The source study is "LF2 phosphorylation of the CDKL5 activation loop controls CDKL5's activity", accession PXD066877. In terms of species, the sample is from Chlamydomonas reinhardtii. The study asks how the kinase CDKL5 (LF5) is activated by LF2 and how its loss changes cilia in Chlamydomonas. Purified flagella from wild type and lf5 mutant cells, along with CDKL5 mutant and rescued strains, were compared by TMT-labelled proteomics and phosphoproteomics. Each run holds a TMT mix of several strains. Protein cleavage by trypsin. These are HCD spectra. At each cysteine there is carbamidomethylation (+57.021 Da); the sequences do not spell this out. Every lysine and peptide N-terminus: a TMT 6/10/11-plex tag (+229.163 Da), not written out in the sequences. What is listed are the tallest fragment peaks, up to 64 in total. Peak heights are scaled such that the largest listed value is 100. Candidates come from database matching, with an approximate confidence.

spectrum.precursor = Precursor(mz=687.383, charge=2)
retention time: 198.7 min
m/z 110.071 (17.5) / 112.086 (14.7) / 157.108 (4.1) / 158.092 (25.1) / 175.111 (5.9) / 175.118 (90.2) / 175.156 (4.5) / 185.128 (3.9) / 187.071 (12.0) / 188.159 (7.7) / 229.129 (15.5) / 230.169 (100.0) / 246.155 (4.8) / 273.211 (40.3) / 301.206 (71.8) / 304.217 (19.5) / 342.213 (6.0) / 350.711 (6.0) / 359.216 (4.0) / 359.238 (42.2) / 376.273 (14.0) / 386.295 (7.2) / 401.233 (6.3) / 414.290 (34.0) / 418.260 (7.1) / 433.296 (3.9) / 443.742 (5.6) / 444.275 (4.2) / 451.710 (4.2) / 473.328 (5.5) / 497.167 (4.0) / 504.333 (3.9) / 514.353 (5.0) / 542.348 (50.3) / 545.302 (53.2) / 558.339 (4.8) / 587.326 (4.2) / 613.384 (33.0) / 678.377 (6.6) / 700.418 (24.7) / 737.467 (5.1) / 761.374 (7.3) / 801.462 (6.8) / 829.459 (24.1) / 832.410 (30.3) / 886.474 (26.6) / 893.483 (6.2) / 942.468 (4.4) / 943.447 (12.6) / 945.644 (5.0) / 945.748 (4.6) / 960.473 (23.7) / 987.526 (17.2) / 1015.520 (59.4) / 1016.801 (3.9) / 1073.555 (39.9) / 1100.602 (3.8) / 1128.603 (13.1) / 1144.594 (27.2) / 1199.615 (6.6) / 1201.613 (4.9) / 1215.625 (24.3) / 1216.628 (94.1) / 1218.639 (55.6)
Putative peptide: ALQASEGELAR
Match probability: 99%
Modified residues: only the fixed ones
Molecular formula: C55[13C]4H101N16[15N]O20
Calculated monoisotopic mass: 1372.7513 Da
Share of listed intensity explained: 71%
Fragment matches: imm. R-NH3 112.086, y1-H2O 157.108, y1-NH3 158.092, y1 175.118, LA internal 185.128, EG internal 187.071, y2-NH3 229.129, whole tag 230.169, y2 246.155, a1 273.211, b1 301.206, y3-NH3 342.213, y3 359.238, a2 386.295, b2 414.290, a3 514.353, b3 542.348, y5 545.302, b4 613.384, precursor-H2O^2 678.377, b5 700.418, y7 761.374, a6 801.462, b6 829.459, y8 832.410, b7 886.474, y9-H2O 942.468, y9-NH3 943.447, y9 960.473, a8 987.526, b8 1015.520, y10 1073.555, a9 1100.602, b9 1128.603